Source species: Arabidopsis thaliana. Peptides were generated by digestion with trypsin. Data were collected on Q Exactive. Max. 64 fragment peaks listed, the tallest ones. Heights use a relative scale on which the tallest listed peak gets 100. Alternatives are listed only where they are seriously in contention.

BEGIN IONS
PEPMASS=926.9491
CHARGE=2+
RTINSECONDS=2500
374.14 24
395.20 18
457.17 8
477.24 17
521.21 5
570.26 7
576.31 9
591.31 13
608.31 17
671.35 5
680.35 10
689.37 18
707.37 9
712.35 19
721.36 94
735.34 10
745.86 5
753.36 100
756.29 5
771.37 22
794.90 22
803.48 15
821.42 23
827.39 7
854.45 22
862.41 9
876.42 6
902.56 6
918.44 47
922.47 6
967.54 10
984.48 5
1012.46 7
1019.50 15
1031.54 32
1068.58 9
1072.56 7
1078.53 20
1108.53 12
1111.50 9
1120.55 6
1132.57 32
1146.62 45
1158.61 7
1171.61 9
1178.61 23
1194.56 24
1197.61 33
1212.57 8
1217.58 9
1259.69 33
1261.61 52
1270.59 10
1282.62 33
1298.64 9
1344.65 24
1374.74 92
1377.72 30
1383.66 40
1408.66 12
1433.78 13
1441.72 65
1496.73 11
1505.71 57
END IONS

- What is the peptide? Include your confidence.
  SLFPM[Oxidation]ETIFYNVTM[Oxidation]K 0.99

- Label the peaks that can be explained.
  y3 395.20, y4-NH3 477.24, internal FPM[Oxidation]E 521.21, y5 608.31, y12-CH4SO++ 721.36, y12++ 753.36, y6 771.37, y7-CH4SO 854.45, y7 918.44, y8-CH4SO 967.54, y8 1031.54, y9-CH4SO 1068.58, y9 1132.57, y10 1261.61, y11-CH4SO 1344.65, y11 1408.66, y12-CH4SO 1441.72, y12 1505.71

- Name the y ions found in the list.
  y3, y5, y6, y7, y8, y9, y10, y11 and y12.

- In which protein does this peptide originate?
  Pentatricopeptide repeat-containing protein At5g46580, chloroplastic (At5g46580, Q9LS25), residues 180 to 194.